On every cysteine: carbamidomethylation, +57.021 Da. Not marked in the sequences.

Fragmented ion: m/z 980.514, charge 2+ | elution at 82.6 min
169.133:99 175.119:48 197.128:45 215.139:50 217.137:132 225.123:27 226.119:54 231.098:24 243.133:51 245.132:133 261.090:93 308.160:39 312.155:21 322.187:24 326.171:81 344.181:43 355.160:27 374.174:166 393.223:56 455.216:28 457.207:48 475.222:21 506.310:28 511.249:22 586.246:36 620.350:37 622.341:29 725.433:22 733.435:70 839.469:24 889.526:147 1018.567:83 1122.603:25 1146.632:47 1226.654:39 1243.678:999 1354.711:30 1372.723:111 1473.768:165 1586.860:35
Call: LMELTEPQEGVLNIAFR
Est. probability: 99%
Other possibilities: none close
Mods: none; Monoisotopic mass: 1959.0135 Da; Bonds covered: 14 of 16
Marked peaks: 175.119 [y1]; 197.128 [LT-H2O internal]; 215.139 [LT internal]; 217.137 [a2]; 225.123 [EL-H2O internal]; 226.119 [PQ internal]; 231.098 [TE internal]; 243.133 [EL internal]; 245.132 [b2]; 261.090 [ME internal]; 322.187 [y2]; 326.171 [ELT-H2O internal]; 344.181 [ELT internal]; 355.160 [EPQ internal]; 374.174 [b3]; 393.223 [y3]; 475.222 [MELT internal]; 506.310 [y4]; 511.249 [PQEGV internal]; 620.350 [y5]; 622.341 [y11(2+)]; 733.435 [y6]; 889.526 [y8]; 1018.567 [y9]; 1146.632 [y10]; 1226.654 [y11-NH3]; 1243.678 [y11]; 1354.711 [y12-H2O]; 1372.723 [y12]; 1473.768 [y13]; 1586.860 [y14]

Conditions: Material from Hyphomicrobium sp. MC8b was analysed. Conditions of this sample: strain: MC8b; material: cells; medium: mineral minimal medium; time: exponential phase; genome: PRJEB40967. Protein digestion was performed with trypsin. Run on Q Exactive HF.